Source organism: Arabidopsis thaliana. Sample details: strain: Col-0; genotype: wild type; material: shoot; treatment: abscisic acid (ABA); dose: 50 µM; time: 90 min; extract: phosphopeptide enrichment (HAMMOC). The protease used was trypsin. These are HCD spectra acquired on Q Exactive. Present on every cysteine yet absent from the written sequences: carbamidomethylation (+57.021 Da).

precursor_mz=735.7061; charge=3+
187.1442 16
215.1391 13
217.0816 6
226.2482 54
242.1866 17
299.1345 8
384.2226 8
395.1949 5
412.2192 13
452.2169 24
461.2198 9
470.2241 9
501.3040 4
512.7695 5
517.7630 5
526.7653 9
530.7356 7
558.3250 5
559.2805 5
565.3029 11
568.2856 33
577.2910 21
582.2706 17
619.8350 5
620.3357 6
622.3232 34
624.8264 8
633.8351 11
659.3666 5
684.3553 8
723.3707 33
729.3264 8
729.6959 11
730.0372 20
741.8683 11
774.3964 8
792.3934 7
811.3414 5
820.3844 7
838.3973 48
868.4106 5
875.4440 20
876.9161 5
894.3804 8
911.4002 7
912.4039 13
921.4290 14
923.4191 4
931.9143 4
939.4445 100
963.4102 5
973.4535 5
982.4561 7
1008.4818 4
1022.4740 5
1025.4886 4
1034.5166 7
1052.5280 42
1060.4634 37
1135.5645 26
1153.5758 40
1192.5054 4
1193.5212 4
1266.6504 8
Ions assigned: 939.4445 = b9, 838.3973 = b8, 1052.5280 = b10, 1153.5758 = b11, 622.3232 = y6, 723.3707 = y7, 568.2856 = b11-H2O 2+, 1135.5645 = b11-H2O, 452.2169 = y4, 577.2910 = b11 2+, 875.4440 = y9-CH4SO, 730.0372 = parent-NH3 3+, 242.1866 = b2, 187.1442 = TI-CO internal, 921.4290 = b9-H2O, 215.1391 = TI internal, 565.3029 = y5, 741.8683 = b14 2+, 729.6959 = parent-H2O 3+, 633.8351 = b12 2+, 526.7653 = b10 2+, 470.2241 = b9 2+, 461.2198 = b9-H2O 2+, 774.3964 = y8-CH4SO, 624.8264 = b12-H2O 2+, 684.3553 = b13 2+, 1266.6504 = b12, 982.4561 = y19 2+, 792.3934 = b15 2+, 820.3844 = b8-H2O, 1034.5166 = b10-H2O, 217.0816 = TD internal, 973.4535 = y19-H2O 2+, 558.3250 = y6-CH4SO, 517.7630 = b10-H2O 2+, 395.1949 = y3, 501.3040 = y5-CH4SO
Peptide: IKPDPDN[Deamidated]GTITITDTGIGM[Oxidation]TK (0.70) or anything else (0.30)
Measured neutral mass: 2204.096 Da